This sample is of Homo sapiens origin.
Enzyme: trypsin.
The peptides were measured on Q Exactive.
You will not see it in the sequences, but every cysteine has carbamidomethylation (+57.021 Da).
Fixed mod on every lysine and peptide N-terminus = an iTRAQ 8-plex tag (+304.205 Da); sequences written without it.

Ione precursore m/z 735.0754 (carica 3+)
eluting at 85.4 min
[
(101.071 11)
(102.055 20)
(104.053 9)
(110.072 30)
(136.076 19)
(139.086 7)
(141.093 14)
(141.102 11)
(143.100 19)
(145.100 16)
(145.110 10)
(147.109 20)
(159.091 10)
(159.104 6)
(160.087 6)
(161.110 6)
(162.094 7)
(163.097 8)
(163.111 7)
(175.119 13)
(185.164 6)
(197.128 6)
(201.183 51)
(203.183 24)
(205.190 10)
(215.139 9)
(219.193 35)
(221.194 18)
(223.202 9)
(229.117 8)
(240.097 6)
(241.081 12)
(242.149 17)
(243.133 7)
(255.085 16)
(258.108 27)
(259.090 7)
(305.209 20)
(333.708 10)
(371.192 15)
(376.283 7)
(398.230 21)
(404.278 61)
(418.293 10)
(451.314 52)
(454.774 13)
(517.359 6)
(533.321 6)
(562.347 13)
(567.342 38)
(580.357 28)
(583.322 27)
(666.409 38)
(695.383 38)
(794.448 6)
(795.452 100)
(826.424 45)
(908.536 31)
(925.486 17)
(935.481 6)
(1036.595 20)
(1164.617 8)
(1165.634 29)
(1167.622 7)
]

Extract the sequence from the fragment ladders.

Converting the precursor at m/z 735.0754 (3+) to neutral mass gives 2202.204 Da.

The y ladder begins at 19.018 (water plus a proton) and is read from the C-terminus:
y1 451.314: +432.296 = K(+304.21)
y2 580.357: +129.043 = E
y3 695.383: +115.026 = D
y4 826.424: +131.041 = M
y5 925.486: +99.062 = V
y7 1167.622: +242.136 = a mass that would fit E + L/I
Taking the last y ion from MH+ leaves 1035.59 = an unread stretch

b ladder as read from the N-terminus, with a proton (1.007) as the base:
b1 404.278: +403.271 = V with the terminal +304.21
b2 567.342: +163.064 = Y
b3 666.409: +99.067 = V
b4 795.452: +129.043 = E
b5 908.536: +113.084 = L/I
b6 1036.595: +128.059 = Q
b7 1165.634: +129.039 = E

The complement of y 925.486 lies 113.10 from b 1165.634: L/I

The matching peptide is VYVELQELVMDEK; 2202.207 Da is its calculated mass. Note that the steps do not separate L from I.

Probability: 0.99
Matched peaks: {"imm. Q": 101.071, "imm. E": 102.055, "imm. M": 104.053, "imm. Y": 136.076, "internal EL-CO": 215.139, "internal VE": 229.117, "internal QE-H2O": 240.097, "internal LQ": 242.149, "internal EL": 243.133, "internal QE": 258.108, "whole tag": 305.209, "internal ELQ": 371.192, "a1+": 376.283, "b1+": 404.278, "y1+": 451.314, "y2-H2O+": 562.347, "b2+": 567.342, "y2+": 580.357, "b3+": 666.409, "y3+": 695.383, "b4+": 795.452, "y4+": 826.424, "b5+": 908.536, "y5+": 925.486, "b6+": 1036.595, "b7+": 1165.634, "y7+": 1167.622}